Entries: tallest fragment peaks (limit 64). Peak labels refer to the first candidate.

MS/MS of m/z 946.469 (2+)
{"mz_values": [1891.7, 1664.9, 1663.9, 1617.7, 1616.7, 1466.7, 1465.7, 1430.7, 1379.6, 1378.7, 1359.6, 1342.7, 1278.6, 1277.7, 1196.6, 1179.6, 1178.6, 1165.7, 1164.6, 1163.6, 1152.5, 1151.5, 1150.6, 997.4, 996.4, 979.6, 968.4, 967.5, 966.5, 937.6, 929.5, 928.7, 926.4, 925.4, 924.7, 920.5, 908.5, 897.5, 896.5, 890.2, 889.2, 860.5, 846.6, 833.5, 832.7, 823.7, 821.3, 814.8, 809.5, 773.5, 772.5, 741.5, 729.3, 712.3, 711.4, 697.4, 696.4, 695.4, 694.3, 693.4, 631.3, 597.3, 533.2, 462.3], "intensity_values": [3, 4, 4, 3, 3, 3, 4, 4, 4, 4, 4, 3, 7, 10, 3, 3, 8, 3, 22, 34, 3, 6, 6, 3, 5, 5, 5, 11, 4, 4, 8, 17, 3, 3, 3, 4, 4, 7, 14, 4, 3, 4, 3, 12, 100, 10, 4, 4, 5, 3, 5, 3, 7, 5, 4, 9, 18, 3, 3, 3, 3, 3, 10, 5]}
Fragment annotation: y3 = 462.3, y4 = 533.2, b6-H2O = 597.3, y5 = 696.4, y5 isotope = 697.4, b7-H2O = 711.4, b7-NH3 = 712.3, b7 = 729.3, y6 = 809.5, y15-H2O^2 = 823.7, y15^2 = 832.7, y7 = 896.5, b9-NH3 = 908.5, b9 = 925.4, prec-H2O^2 = 937.6, y8 = 967.5, b10-NH3 = 979.6, b10 = 996.4, b10 isotope = 997.4, y10 = 1163.6, y10 isotope = 1164.6, b12-H2O = 1178.6, b12 = 1196.6, y11 = 1277.7, y11 isotope = 1278.6, b13-NH3 = 1342.7, b13 = 1359.6, y12 = 1378.7, y12 isotope = 1379.6, b14 = 1430.7, y13 = 1465.7, y13 isotope = 1466.7, b15 = 1616.7, b15 isotope = 1617.7, y15 = 1663.9, y15 isotope = 1664.9
Leading candidate: (+57.02)-GNPTSTNPVASIYAWTR
Conf.: moderate
Other contenders: -
Precursor neutral mass: 1890.923 Da

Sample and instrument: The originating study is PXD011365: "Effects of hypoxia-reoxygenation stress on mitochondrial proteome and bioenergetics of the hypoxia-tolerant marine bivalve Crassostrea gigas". Material from Magallana gigas was analysed. Sample details: material: gill mitochondria; extract: phosphoprotein-enriched mitochondrial proteins. The protein sample was treated with trypsin for digestion. Acquired with CID fragmentation. MS2 resolution: low (0.5 m/z tolerance).